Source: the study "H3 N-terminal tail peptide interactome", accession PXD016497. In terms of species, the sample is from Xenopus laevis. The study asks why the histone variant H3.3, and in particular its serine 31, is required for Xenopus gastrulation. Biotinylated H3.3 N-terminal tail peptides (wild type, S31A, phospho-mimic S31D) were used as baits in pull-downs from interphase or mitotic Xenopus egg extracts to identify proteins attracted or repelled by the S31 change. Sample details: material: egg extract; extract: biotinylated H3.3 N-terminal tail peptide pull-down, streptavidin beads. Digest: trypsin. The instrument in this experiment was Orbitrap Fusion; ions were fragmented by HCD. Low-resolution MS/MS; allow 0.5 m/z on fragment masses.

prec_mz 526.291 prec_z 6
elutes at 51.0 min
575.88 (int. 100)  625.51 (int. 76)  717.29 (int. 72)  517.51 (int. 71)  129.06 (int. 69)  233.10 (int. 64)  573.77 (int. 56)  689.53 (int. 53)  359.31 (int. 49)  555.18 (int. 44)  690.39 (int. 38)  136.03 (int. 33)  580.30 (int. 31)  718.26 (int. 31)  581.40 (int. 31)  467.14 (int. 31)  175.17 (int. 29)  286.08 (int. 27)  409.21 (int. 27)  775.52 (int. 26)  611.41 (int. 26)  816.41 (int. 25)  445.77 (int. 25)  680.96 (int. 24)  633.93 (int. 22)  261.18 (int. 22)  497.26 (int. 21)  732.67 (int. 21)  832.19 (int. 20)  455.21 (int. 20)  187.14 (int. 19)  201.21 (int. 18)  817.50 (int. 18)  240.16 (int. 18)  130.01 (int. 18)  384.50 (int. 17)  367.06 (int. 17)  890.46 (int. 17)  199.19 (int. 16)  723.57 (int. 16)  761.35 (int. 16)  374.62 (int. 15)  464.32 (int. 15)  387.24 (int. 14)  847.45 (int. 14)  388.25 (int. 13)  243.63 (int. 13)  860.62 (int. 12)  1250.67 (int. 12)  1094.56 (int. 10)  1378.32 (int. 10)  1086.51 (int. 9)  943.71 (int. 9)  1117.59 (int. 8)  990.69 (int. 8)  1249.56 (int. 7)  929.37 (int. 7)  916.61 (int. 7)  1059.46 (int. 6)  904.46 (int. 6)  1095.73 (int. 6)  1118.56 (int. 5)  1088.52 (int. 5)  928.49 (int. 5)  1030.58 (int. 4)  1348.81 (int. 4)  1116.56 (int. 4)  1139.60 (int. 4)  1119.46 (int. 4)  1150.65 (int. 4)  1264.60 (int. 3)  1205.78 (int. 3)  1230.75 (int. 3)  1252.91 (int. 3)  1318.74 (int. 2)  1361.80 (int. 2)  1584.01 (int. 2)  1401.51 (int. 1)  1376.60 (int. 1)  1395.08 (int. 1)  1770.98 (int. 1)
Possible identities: {"FIEKPRHIEVQILGDKYGNVVHLYER": "confident, 99%"}
Bond coverage: 11 of 25
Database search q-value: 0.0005
Peaks accounted for: Y immonium at 136.03, y1 at 175.17, a2 at 233.10, b2 at 261.18, y2-H2O at 286.08, y5++ at 359.31, b7++ at 455.21, y3 at 467.14, y13+++ at 517.51, y14+++ at 555.18, b9++ at 575.88, y4 at 580.30, b10++ or y10++ at 625.51, b11++ or y11++ at 689.53, y5 at 717.29, y5 isotope at 718.26, y13++ at 775.52, y6 at 816.41, y14++ at 832.19, b16-H2O++ or y16-H2O++ at 943.71, y9 at 1086.51, b9 at 1150.65